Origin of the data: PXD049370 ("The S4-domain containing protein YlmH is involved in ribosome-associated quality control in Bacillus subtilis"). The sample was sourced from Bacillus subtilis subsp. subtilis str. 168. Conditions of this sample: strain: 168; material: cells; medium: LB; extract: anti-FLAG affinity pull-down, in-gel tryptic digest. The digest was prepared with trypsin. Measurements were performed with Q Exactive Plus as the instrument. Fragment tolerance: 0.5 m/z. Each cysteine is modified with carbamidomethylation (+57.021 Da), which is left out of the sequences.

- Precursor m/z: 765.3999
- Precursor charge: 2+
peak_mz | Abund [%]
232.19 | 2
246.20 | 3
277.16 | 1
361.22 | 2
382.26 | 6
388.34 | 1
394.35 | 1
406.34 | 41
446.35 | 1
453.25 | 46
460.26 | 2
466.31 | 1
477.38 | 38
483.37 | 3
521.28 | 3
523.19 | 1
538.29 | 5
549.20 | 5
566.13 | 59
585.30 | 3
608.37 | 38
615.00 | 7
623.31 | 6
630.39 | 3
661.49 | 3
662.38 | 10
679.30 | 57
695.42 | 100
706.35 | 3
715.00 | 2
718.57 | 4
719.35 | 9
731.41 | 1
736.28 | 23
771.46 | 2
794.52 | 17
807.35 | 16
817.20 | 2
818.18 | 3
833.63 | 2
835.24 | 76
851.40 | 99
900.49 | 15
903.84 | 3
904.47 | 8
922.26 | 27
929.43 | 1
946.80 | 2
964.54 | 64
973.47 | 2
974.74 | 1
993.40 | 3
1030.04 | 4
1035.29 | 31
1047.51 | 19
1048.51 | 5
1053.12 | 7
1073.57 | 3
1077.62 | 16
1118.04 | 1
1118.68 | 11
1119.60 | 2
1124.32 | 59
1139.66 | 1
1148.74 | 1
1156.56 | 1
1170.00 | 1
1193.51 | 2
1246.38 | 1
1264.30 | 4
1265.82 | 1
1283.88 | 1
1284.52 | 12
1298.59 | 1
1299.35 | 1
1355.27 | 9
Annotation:
ion	m/z
y2	246.20
y3	406.34
y4	477.38
y5	608.37
y6	695.42
y7	794.52
y8	851.40
y9	964.54
y10	1077.62
b4	382.26
b5	453.25
b6	566.13
b7	679.30
b8	736.28
b10	922.26
b13	1284.52
b6-NH3	549.20
b7-H2O	661.49
b7-NH3	662.38
b8-H2O	718.57
b8-NH3	719.35
b10-H2O	904.47
a6	538.29
Potential peptides:
1. (+26)-LGANAILGVSMACAR - probable, 90%
Error: -0.1 ppm; Bond coverage: 10 of 14; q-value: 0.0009; Protein: Enolase (eno, P37869); Residues: 106-120; Organism: Bacillus subtilis; Observed mass: 1528.785 Da; Residues whose order the peaks leave open: L1-N4, A14-R15